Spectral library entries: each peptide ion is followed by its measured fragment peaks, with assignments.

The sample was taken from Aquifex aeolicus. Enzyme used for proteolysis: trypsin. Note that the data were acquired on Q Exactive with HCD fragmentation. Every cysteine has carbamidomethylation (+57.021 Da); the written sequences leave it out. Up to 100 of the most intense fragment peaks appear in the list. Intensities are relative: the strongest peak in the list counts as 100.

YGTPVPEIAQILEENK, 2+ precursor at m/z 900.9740
- 1283.684;100 y11
- 642.347;35 y11++
- 169.134;25 internal PV-CO
- 500.249;18 b5-H2O
- 197.128;18 internal PV
- 944.507;17 y8
- 221.092;15 b2
- 1479.805;13 y13
- 227.102;13 internal PE
- 1057.592;12 y9
- 518.261;11 b5
- 472.258;10
- 322.139;9 b3
- 632.324;9 y5
- 227.175;9 internal IL
- 199.180;8 internal IL-CO
- 745.406;8 y6
- 652.365;8 internal PEIAQI
- 181.097;8 internal TP-H2O
- 280.166;7 internal TPV-H2O
- 1216.553;7
- 261.156;7 y2
- 340.188;7 internal PEI
- 873.471;6 y7
- 1266.663;6 y11-NH3
- 199.108;6 internal TP
- 175.119;6
- 376.185;6
- 490.267;6 a5
- 611.268;6
- 244.165;6
- 1087.510;6
- 860.387;6
- 539.283;5 internal PEIAQ
- 215.139;5 internal EI-CO
- 375.167;5
- 1023.542;5
- 758.341;5
- 1444.654;5
- 1242.602;5
- 1186.628;5 y10
- 1382.746;5 y12
- 298.176;5 internal TPV
- 519.242;5 y4
- 201.123;5
- 964.458;4
- 171.112;4 internal TP-CO
- 276.133;4
- 243.133;4 internal EI
- 859.387;4
- 242.150;4 internal QI
- 588.312;4
- 1320.628;4
- 401.182;4 b4-H2O
- 1573.713;4
- 740.408;4 y13++
- 327.204;4
- 411.223;4 internal PEIA
- 1467.685;4
- 326.173;4 internal VPE
- 963.463;3
- 417.213;3
- 470.260;3
- 781.924;3 y14-H2O++
- 882.427;3
- 1187.611;3
- 355.197;3 internal GTPV
- 244.093;3 internal EN
- 357.176;3
- 372.183;3 y3-H2O
- 891.969;3 p-H2O++
- 1555.683;3
- 419.190;3 b4
- 765.447;3
- 1426.687;3
- 229.117;3
- 213.086;3
- 277.119;3
- 778.348;3
- 249.123;3
- 1076.543;3
- 212.105;3
- 213.160;3
- 1138.559;3
- 1312.547;3
- 312.156;3
- 1265.667;3 b12-NH3
- 390.202;3 y3
- 187.108;3
- 1115.572;3
- 996.503;3
- 598.331;3
- 231.096;3
- 1443.630;3
- 864.391;3
- 653.377;3
- 233.129;3
- 313.188;3 internal IAQ
- 1329.623;2
- 337.188;2
Confidence in the match: 99%

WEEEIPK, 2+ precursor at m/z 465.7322
- 244.165;100 y2
- 201.123;72
- 170.060;63
- 159.091;48 imm(W)
- 704.379;38
- 786.373;34
- 575.340;29
- 744.376;27 y6
- 159.076;24
- 745.454;22
- 175.119;22
- 303.177;22
- 616.341;21
- 418.203;21
- 615.337;21 y5
- 199.181;19
- 260.196;17
- 818.467;17
- 187.071;16
- 565.273;16
- 703.361;16
- 215.139;15
- 226.155;13 y2-H2O
- 244.093;13
- 726.369;12 y6-H2O
- 299.103;12
- 216.101;12
- 171.091;12
- 457.223;12 p-NH3++
- 660.352;11
- 173.129;11
- 243.133;11
- 388.136;11
- 182.060;11
- 731.378;11
- 229.117;10
- 476.271;10
- 197.129;9
- 557.184;9
- 816.448;9
- 271.108;9
- 451.266;9
- 529.193;8
- 588.280;8
- 678.358;8
- 566.286;8
- 160.075;8
- 701.367;8
- 667.343;8
- 185.165;8
- 312.155;8
- 186.123;7
- 347.229;7
- 686.373;7
- 357.251;7 y3
- 472.242;7
- 716.426;7
- 597.325;7 y5-H2O
- 445.193;6
- 298.141;6
- 732.369;6
- 589.356;6
- 183.113;6
- 248.159;6
- 428.147;6
- 715.331;6
- 258.144;6
- 158.093;6
- 746.446;6
- 225.099;6
- 187.143;6
- 371.231;5
- 271.148;5
- 530.335;5
- 340.152;5
- 517.269;5
- 204.134;5
- 423.224;5
- 569.264;5
- 187.107;5
- 571.345;5
- 425.214;5
- 231.096;5
- 561.297;5
- 288.134;5 a2
- 389.242;5
- 217.081;5
- 332.193;5
- 460.316;5
- 782.355;5
- 185.092;4
- 169.133;4
- 245.076;4
- 488.308;4
- 246.182;4
- 259.091;4
- 297.086;4
- 201.105;4
- 199.070;4
- 773.446;4
Confidence in the match: 95%

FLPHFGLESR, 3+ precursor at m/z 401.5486
- 708.367;100 y6
- 233.165;86 a2
- 235.119;73 internal PH
- 423.216;60 y7++
- 561.299;47 y5
- 343.234;33
- 543.350;31
- 471.743;30 y8++
- 166.061;24
- 262.150;23 y2
- 690.424;19
- 428.208;18
- 207.124;16 internal PH-CO
- 845.425;16 y7
- 418.996;13
- 285.134;11 internal HF
- 261.159;9 b2
- 257.140;8 internal HF-CO
- 175.119;7 y1
- 260.197;7
- 472.347;6
- 162.103;6
- 382.187;6 internal PHF
- 691.437;5
- 391.192;5 y3
- 373.280;5
- 504.278;4 y4
- 672.408;4
- 169.133;3
- 314.113;3
- 462.736;3 y8-H2O++
- 197.128;3
- 681.333;3 internal PHFGLE
- 298.176;3
- 245.124;3 y2-NH3
- 413.182;3
- 584.283;2
- 543.273;2
- 718.353;2
- 348.195;2
- 370.152;2
- 158.091;2 y1-NH3
- 420.992;2
- 312.098;2
- 456.317;2
- 286.116;2
- 343.194;2
- 356.156;2
- 201.123;2
- 393.246;2
- 691.322;2
- 447.222;1 internal FGLE
- 213.160;1
- 330.184;1
- 439.208;1 internal PHFG
- 414.213;1 y7-H2O++
- 205.097;1 internal FG
- 199.180;1
- 454.227;1
- 556.286;1
- 246.181;1
- 183.148;1
- 270.144;1
- 528.786;1 y9++ isotope
- 528.288;1 y9++
- 385.186;1
- 187.144;1
- 185.165;1
- 255.112;1
- 855.403;1
- 552.292;1 internal PHFGL
- 383.098;1
- 215.139;1
- 190.097;1
- 671.317;1
- 495.267;1 b4
- 325.226;1
Confidence in the match: 99%

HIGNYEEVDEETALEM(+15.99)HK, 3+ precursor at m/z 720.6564
- 411.223;100
- 574.288;65
- 310.176;65
- 439.220;52
- 702.382;46
- 421.208;38
- 546.290;34
- 649.355;30
- 843.362;27 b7
- 340.187;22
- 592.302;20
- 830.414;19
- 744.369;19 y6
- 169.097;18
- 383.228;16
- 845.417;15 y7
- 714.319;14 b6
- 552.305;13
- 942.435;13 b8
- 282.180;12
- 223.155;12 a2
- 2055.859;11
- 1058.464;10
- 585.280;10 b5
- 211.143;10
- 503.250;10
- 183.150;10
- 560.248;10 y4
- 251.151;10 b2
- 944.461;9
- 175.118;9
- 245.076;9
- 423.205;8
- 348.189;8
- 630.369;8
- 284.171;8 y2
- 781.418;8 y7-CH4SO
- 345.136;7
- 431.203;7 y3
- 461.455;7
- 292.162;6
- 192.542;6
Confidence in the match: 99%

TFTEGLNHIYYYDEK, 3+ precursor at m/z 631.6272
- 221.128;100 a2
- 725.493;87
- 822.880;25 y13++
- 880.371;25 y6
- 363.249;22
- 258.144;20 y2-H2O
- 276.156;20 y2
- 249.123;18 b2
- 1069.528;17
- 395.266;13
- 707.833;12 y11++
- 993.450;10 y7
- 282.181;10
- 781.419;10
- 717.309;9 y5
- 1051.512;9
- 169.097;8
- 628.441;8
- 724.401;8
- 508.348;8
- 1033.509;7
- 593.305;7
- 611.314;7
- 1070.517;7
- 765.392;7
- 706.390;7
- 254.150;7
- 1130.508;7 y8
- 331.233;7
- 554.242;6 y4
- 391.182;6 y3
- 652.303;6
- 937.468;6
- 272.160;6
- 868.454;6
- 288.118;6 internal TEG
- 824.563;6
- 864.426;6
- 202.082;6
- 1369.599;6
- 176.107;6
- 814.376;6 y13-NH3++
- 444.318;5
- 850.447;5
- 579.389;5
- 460.251;5
- 231.096;5
- 200.139;5
- 368.237;5
- 764.359;5 y12-NH3++ isotope
- 772.356;5 y12++
- 240.135;5
- 557.401;5
- 919.459;5
- 1245.558;4 y9 isotope
- 686.383;4
- 1244.554;4 y9
- 203.103;4
- 229.118;4
- 928.456;4
- 218.150;4
- 955.485;4
- 246.145;4
- 228.134;4
- 621.821;4
- 308.172;4
- 177.102;4
- 175.119;4
- 1091.522;4
- 466.301;4
- 186.124;4
- 584.801;4
- 1168.602;3
- 201.124;3
- 882.393;3
- 425.724;3
- 938.604;3
- 763.851;3 y12-NH3++
- 622.785;3 y9++
- 327.133;3
- 299.138;3
- 409.219;3
- 573.334;3
- 819.367;3
- 624.309;3
- 575.292;3
- 480.356;3
- 367.273;3
- 1041.529;3
- 766.385;3
- 343.697;3
- 373.209;3
- 1071.537;3
- 315.128;3
- 1132.561;3
- 526.264;3
- 824.403;3
- 720.382;3
- 183.113;2
- 1499.658;2
Confidence in the match: 99%

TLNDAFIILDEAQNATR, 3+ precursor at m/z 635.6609
- 904.413;100 y8
- 776.406;65
- 1017.496;62 y9
- 758.392;59
- 660.342;53 y6
- 187.144;48 a2
- 705.369;46
- 288.119;44
- 175.120;43 y1
- 789.386;43 y7
- 589.304;37 y5
- 461.246;35 y4
- 875.478;35
- 173.092;31
- 942.517;30
- 715.425;29
- 235.120;29
- 662.314;27 b6
- 217.082;27
- 775.402;27 b7
- 187.108;26
- 183.077;25
- 871.475;25
- 613.367;25
- 611.323;23
- 714.419;23
- 914.531;22
- 301.114;22 internal NDA
- 571.312;21
- 645.297;21
- 476.267;20
- 644.301;20 b6-H2O
- 974.545;19
- 627.855;18
- 1130.575;18 y10
- 215.139;18 b2
- 189.087;18
- 302.150;18
- 229.118;17
- 244.166;17
- 547.301;17
- 1032.507;16
- 199.181;16
- 1142.629;15
- 345.225;15
- 245.077;14
- 347.205;14 y3
- 201.123;14
- 757.392;14 b7-H2O
- 185.165;14
- 276.167;14 y2
- 717.878;14
- 941.538;14
- 765.343;13
- 1037.645;13
- 200.103;13
- 887.394;13 y8-NH3
- 456.255;12
- 938.573;12
- 827.498;12
- 1070.583;11
- 227.175;11
- 171.113;11
- 173.129;11
- 1141.609;11
- 228.134;11
- 230.077;11
- 474.267;11
- 330.144;11
- 1071.572;11
- 342.202;10 internal ILD
- 448.183;10 internal NDAF
- 155.081;10
- 740.368;10
- 644.399;10
- 771.371;10 y7-H2O
- 639.828;10
- 561.264;10
- 748.321;9
- 572.288;9
- 527.281;9
- 359.195;9
- 169.097;9
- 237.123;9
- 304.114;9
- 363.177;9
- 215.102;8
- 497.235;8 b5-H2O
- 587.854;8
- 703.427;8
- 364.186;8
- 261.161;8
- 562.260;8
- 933.445;8
- 171.076;8
- 157.134;8
- 515.251;8 b5
- 286.103;8
- 449.173;8
- 166.061;8
Confidence in the match: 99%